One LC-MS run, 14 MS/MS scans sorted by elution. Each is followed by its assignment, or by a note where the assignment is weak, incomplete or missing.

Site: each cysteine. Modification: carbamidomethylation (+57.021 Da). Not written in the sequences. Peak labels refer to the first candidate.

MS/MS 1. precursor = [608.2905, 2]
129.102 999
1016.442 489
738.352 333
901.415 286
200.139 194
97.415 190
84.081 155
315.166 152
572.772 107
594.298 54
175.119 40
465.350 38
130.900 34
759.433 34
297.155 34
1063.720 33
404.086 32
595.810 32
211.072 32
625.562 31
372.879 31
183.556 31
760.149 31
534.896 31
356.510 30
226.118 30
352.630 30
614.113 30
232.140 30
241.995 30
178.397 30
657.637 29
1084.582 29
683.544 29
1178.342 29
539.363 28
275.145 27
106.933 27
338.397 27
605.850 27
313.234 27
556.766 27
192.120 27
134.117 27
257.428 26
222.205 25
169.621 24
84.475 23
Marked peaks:
mz,ion
175.119,y1 +R
232.140,y2 +G
594.298,y5 +YAQ
738.352,y7 +GS
901.415,y8 +Y
1016.442,y9 +D
572.772,y10²⁺ +K
200.139,b2 +AK
315.166,b3 +D
297.155,b3-H2O
84.081,imm K-NH3
Call: AKDYGSYAQGR
Chance of being right: 0.99
Close rivals: nothing close
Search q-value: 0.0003
Residues whose order the peaks leave open: G5-S6, Y7-Q9

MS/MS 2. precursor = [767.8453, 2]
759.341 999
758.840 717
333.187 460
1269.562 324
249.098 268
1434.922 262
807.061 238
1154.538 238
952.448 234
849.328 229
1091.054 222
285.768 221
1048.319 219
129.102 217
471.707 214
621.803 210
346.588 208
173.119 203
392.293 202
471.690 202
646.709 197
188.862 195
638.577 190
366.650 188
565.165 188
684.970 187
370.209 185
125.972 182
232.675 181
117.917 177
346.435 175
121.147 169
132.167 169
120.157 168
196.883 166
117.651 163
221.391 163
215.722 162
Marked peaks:
mz,ion
333.187,y3 +TGR
952.448,y9
1154.538,y11 +TT
1269.562,y12 +D
249.098,b2-NH3
758.840,precursor-H2O²⁺
759.341,precursor-NH3²⁺
Call: QHDTTNAYGVDTGR
Chance of being right: 0.90
Close rivals: nothing close
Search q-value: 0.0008
Residues whose order the peaks leave open: Q1-H2, N6-D11, T12-R14

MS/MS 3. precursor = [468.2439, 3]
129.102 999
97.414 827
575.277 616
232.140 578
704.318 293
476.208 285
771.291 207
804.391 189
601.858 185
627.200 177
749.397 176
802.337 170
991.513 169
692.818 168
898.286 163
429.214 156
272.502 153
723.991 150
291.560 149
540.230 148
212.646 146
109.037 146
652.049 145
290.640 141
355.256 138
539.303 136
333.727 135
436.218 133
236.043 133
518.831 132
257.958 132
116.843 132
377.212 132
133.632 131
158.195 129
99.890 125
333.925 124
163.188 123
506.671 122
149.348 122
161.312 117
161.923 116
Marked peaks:
mz,ion
232.140,y2 +GR
476.208,y4 +ED
575.277,y5 +V
704.318,y6 +E
Call: KEDVKVEVEDGR
Chance of being right: 0.90
Close rivals: nothing close
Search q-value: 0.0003
Residues whose order the peaks leave open: K1-V6, E9-D10, G11-R12

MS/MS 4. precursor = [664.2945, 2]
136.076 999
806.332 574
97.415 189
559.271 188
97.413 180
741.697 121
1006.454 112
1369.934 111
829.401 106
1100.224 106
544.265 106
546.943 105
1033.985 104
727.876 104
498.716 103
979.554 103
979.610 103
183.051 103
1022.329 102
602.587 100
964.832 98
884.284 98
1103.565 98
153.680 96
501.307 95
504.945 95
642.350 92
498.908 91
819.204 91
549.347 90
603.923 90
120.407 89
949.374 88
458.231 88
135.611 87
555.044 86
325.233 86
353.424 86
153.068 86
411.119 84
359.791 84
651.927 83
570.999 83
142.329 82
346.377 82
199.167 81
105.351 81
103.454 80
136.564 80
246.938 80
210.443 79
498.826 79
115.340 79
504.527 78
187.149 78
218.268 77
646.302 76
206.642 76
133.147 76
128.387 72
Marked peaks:
mz,ion
559.271,y5
646.302,y6 +S
806.332,y7 +C
1006.454,y9 +SL
136.076,imm Y
Call: GTYSLCSPEDAK
Chance of being right: 0.90
Close rivals: nothing close
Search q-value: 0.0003
Residues whose order the peaks leave open: G1-Y3, S4-L5, P8-K12

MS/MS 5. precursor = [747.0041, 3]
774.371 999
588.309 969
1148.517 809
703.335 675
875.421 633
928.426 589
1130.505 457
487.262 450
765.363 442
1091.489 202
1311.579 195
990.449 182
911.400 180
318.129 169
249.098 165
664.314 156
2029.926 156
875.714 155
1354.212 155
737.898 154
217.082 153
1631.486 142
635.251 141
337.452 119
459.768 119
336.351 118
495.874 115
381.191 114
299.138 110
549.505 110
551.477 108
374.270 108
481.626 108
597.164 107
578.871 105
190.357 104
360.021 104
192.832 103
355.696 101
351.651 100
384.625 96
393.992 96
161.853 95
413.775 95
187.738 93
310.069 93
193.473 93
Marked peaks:
mz,ion
487.262,y5
588.309,y6 +T
703.335,y7 +D
774.371,y8 +A
875.421,y9 +T
990.449,y10 +D
1311.579,y13 +YGT
765.363,b8
928.426,b9 +Y
1091.489,b10 +Y
1148.517,b11 +G
249.098,b2-NH3
635.251,b7-NH3
318.129,b7-NH3²⁺
911.400,b9-NH3
1130.505,b11-H2O
217.082,internal TD
Call: QHGNTGGLYYGTDTADTGTGPR
Chance of being right: 0.90
Close rivals: nothing close
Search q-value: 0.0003
Residues whose order the peaks leave open: Q1-L8, G18-R22

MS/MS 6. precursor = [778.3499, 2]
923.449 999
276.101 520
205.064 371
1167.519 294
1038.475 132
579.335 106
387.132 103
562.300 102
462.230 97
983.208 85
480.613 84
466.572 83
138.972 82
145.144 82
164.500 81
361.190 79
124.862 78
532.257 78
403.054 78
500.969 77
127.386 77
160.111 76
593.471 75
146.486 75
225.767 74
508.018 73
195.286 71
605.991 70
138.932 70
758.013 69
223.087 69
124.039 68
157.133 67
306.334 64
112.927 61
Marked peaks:
mz,ion
579.335,y5
923.449,y8 +PSC
462.230,y8²⁺
1038.475,y9 +D
1167.519,y10 +E
205.064,b2 +GM(+15.99)
276.101,b3 +A
Call: GM(+15.99)AIEDPSCPHGIR
Chance of being right: 0.90
Close rivals: nothing close
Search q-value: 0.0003
Residues whose order the peaks leave open: G1-M2, P7-C9, P10-R14

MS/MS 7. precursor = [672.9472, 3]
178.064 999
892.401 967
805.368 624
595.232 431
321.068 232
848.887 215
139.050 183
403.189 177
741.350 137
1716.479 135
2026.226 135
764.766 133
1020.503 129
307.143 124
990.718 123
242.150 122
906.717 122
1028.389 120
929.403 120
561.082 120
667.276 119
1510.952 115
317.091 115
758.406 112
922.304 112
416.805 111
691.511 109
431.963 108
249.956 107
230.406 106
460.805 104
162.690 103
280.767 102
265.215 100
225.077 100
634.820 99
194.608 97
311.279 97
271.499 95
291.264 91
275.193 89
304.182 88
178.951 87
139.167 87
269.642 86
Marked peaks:
mz,ion
307.143,y2 +CK
595.232,y4 +CQ
805.368,y6 +PI
403.189,y6²⁺
892.401,y7 +S
1020.503,y8 +K
848.887,y14²⁺
321.068,b2 +CC
667.276,precursor-NH3³⁺
Call: CCSEMSELKSPICQCK
Chance of being right: 0.90
Close rivals: nothing close
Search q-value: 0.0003
Residues whose order the peaks leave open: S3-L8, P11-I12, C13-Q14, C15-K16

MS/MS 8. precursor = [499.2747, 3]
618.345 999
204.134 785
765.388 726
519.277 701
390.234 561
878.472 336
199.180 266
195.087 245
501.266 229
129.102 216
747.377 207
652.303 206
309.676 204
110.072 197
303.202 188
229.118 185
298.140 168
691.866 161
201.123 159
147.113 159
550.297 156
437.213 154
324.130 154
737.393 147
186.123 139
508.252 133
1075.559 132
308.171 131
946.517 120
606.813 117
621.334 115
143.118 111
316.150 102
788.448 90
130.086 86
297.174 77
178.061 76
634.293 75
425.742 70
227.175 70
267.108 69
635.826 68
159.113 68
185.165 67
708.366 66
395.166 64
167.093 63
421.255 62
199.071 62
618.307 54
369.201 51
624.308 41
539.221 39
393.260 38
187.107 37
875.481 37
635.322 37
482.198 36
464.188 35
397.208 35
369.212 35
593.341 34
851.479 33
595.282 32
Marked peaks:
mz,ion
147.113,y1 +K
204.134,y2 +G
303.202,y3 +V
390.234,y4 +S
519.277,y5 +E
618.345,y6 +V
309.676,y6²⁺
788.448,y8 +GI
875.481,y9 +S
946.517,y10 +A
1075.559,y11 +E
606.813,y12²⁺ +H
635.322,y13²⁺ +G
691.866,y14²⁺ +L
227.175,b2 +IL
421.255,b4 +GH
550.297,b5 +E
621.334,b6 +A
708.366,b7 +S
765.388,b8 +G
878.472,b9 +I
129.102,y1-H2O
130.086,y1-NH3
186.123,y2-H2O
187.107,y2-NH3
501.266,y5-H2O
747.377,b8-H2O
199.180,a2
393.260,a4
593.341,a6
737.393,a8
167.093,internal GH-CO
195.087,internal GH
201.123,internal VE-CO
229.118,internal VE
267.108,internal HE
298.140,internal VES-H2O
308.171,internal LGH
316.150,internal VES
324.130,internal GHE
395.166,internal GHEA
437.213,internal LGHE
110.072,imm H
Call: ILGHEASGIVESVGK
Chance of being right: 0.99
Close rivals: nothing close
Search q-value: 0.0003
Residues whose order the peaks leave open: none

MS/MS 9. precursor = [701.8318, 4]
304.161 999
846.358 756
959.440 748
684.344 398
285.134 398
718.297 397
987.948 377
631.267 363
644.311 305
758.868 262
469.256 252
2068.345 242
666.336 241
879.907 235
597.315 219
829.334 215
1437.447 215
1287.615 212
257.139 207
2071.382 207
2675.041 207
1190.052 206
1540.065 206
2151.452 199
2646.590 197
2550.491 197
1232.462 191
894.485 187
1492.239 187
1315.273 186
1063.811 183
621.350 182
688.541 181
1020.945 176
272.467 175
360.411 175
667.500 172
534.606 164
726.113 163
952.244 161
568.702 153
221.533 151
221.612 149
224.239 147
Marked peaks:
mz,ion
304.161,y2 +ER
631.267,y5 +PDD
718.297,y6 +S
846.358,y7 +Q
959.440,y8 +L
1287.615,y11 +AEK
644.311,y11²⁺
879.907,y15²⁺
285.134,b2 +HF
469.256,b4 +LA
597.315,b5 +Q
684.344,b6 +S
829.334,y7-NH3
666.336,b6-H2O
257.139,a2
Call: HFLAQSFNTNEDIAEKLQSPDDER
Chance of being right: 0.90
Close rivals: nothing close
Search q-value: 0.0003
Residues whose order the peaks leave open: H1-F2, L3-A4, F7-T9, N10-I13, A14-K16, P20-D22, E23-R24

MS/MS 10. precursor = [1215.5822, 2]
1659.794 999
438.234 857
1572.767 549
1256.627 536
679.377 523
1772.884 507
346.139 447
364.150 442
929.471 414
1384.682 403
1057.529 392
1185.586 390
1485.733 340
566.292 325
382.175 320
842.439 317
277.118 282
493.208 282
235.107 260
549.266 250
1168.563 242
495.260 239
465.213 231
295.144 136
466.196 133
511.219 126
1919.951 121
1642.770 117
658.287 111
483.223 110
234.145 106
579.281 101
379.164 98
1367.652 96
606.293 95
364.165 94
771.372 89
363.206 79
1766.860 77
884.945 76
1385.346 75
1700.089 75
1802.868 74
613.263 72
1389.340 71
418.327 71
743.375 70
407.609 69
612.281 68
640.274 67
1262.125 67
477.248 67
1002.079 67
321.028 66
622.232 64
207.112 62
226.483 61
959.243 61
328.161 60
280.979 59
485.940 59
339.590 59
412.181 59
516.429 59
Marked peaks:
mz,ion
234.145,y2 +SK
438.234,y4 +GF
566.292,y5 +Q
679.377,y6 +L
842.439,y7 +Y
929.471,y8 +S
1057.529,y9 +Q
1185.586,y10 +Q
1256.627,y11 +A
1384.682,y12 +Q
1485.733,y13 +T
743.375,y13²⁺
1572.767,y14 +S
1659.794,y15 +S
1772.884,y16 +L
1919.951,y17 +F
277.118,b2 +FE
364.150,b3 +S
511.219,b4 +F
658.287,b5 +F
771.372,b6 +L
363.206,y3-H2O
549.266,y5-NH3
1168.563,y10-NH3
1367.652,y12-NH3
1642.770,y15-NH3
346.139,b3-H2O
493.208,b4-H2O
640.274,b5-H2O
483.223,a4
207.112,internal SF-CO
235.107,internal SF
295.144,internal FF
328.161,internal QAQ
364.165,internal SFF-H2O
379.164,internal QSY
382.175,internal SFF
495.260,internal SFFL
Call: FESFFLSSTQAQQSYLQGFSK
Chance of being right: 0.99
Close rivals: nothing close
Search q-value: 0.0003
Residues whose order the peaks leave open: F1-E2, G18-F19, S20-K21

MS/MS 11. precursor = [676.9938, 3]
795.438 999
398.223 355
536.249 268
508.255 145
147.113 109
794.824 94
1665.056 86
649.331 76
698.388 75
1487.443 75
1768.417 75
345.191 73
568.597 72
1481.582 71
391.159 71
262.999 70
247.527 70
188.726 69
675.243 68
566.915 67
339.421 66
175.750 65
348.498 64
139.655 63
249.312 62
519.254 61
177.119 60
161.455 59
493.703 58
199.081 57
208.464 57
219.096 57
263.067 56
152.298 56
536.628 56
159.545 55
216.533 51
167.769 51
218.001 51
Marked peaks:
mz,ion
147.113,y1 +K
698.388,y6
795.438,y7 +P
398.223,y7²⁺
391.159,internal NFE
536.249,internal PGAFY
649.331,internal PGAFYI
Call: INFEWDDGSGIPGAFYIK
Chance of being right: 0.60
Close rivals: nothing close

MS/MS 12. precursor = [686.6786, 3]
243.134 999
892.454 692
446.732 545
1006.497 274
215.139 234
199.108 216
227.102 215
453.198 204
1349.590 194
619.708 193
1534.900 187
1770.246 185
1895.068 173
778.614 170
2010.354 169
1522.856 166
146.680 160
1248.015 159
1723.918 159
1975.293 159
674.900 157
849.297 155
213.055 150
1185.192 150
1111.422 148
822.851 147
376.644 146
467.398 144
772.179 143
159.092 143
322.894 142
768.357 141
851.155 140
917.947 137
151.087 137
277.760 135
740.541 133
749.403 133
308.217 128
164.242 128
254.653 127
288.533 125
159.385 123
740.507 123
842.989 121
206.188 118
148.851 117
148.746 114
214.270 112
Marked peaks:
mz,ion
892.454,y7
446.732,y7²⁺
1006.497,y8 +N
243.134,b2 +LE
215.139,a2
453.198,internal PEPE
159.092,imm W
Call: LEIPEPEMINPLADYWK
Chance of being right: 0.60
Close rivals: nothing close

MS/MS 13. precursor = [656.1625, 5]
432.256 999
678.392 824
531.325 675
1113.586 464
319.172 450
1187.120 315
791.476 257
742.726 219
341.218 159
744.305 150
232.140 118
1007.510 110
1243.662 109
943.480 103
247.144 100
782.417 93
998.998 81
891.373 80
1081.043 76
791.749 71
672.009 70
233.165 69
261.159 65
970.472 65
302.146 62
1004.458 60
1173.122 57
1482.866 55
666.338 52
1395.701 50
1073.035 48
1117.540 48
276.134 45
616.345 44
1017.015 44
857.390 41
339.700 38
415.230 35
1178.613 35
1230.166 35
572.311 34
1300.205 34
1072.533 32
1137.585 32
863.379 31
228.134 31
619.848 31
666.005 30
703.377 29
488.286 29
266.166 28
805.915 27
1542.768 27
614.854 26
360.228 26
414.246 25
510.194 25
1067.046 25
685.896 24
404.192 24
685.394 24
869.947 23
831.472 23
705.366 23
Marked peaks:
mz,ion
232.140,y2 +GR
319.172,y3 +S
432.256,y4 +L
531.325,y5 +V
266.166,y5²⁺
678.392,y6 +F
339.700,y6²⁺
791.476,y7 +L
341.218,b3 +IVQ
488.286,b4 +F
616.345,b5 +Q
703.377,b6 +S
831.472,b7 +K
572.311,b10²⁺ +PNT
685.394,b12²⁺ +IL
1482.866,b13 +L
1113.586,b20²⁺
742.726,b20³⁺
1187.120,b21²⁺ +F
791.749,b21³⁺
1243.662,b22²⁺ +L
1300.205,b23²⁺ +L
302.146,y3-NH3
414.246,y4-H2O
415.230,y4-NH3
619.848,b11-H2O²⁺
1178.613,b21-NH3²⁺
228.134,internal VQ
233.165,internal FL-CO
247.144,internal FV
261.159,internal FL
276.134,internal QF
360.228,internal LFV
404.192,internal QFQ
685.896,b12²⁺ 13C
Call: IVQFQSKPNTILLPHHADADFLLFVLSGR
Chance of being right: 0.99
Close rivals: nothing close
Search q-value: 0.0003
Residues whose order the peaks leave open: I1-Q3, P8-T10, P14-D20, G28-R29

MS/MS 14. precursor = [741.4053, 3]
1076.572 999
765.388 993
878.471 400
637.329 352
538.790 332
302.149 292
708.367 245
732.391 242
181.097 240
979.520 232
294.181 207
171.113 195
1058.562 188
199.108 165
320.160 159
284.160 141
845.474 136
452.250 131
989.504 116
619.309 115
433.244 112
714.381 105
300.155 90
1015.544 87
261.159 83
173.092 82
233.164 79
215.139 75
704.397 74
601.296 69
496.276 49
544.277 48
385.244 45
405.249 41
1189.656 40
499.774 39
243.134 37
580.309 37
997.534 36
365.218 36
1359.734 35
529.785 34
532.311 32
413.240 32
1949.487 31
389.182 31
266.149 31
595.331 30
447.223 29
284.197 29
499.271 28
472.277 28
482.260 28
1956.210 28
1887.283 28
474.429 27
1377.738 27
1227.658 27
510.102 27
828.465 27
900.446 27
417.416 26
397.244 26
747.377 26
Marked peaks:
mz,ion
294.181,y2 +FK
365.218,y3 +A
452.250,y4 +S
580.309,y5 +Q
637.329,y6 +G
708.367,y7 +A
765.388,y8 +G
878.471,y9 +L
979.520,y10 +T
1076.572,y11 +P
538.790,y11²⁺
1189.656,y12 +L
595.331,y12²⁺
1377.738,y14 +TS
173.092,b2 +AT
320.160,b3 +F
433.244,b4 +L
619.309,b6 +EG
732.391,b7 +I
845.474,b8 +I
747.377,y8-H2O
1058.562,y11-H2O
529.785,y11-H2O²⁺
1359.734,y14-H2O
302.149,b3-H2O
544.277,b5-H2O
601.296,b6-H2O
714.381,b7-H2O
1015.544,b10-H2O
405.249,a4
704.397,a7
171.113,internal GI
181.097,internal PT-H2O
199.108,internal PT
215.139,internal IT
233.164,internal FL-CO
243.134,internal LE
261.159,internal FL
284.197,internal GII
300.155,internal LEG
385.244,internal GIIT
413.240,internal LEGI
447.223,internal FLEG
Call: ATFLEGIITSLPTLGAGQSAFK
Chance of being right: 0.99
Close rivals: nothing close
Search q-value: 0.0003
Residues whose order the peaks leave open: A1-T2, E5-G6, T9-S10, F21-K22

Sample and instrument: Derived from Glycine max. The study sought target peptides for detecting soy protein in foods such as a cookie matrix using parallel reaction monitoring. Soy ingredients were extracted and digested and analysed by data-dependent discovery LC-MS/MS to find candidate peptides. For digestion, trypsin was used. These are HCD spectra acquired on Q Exactive.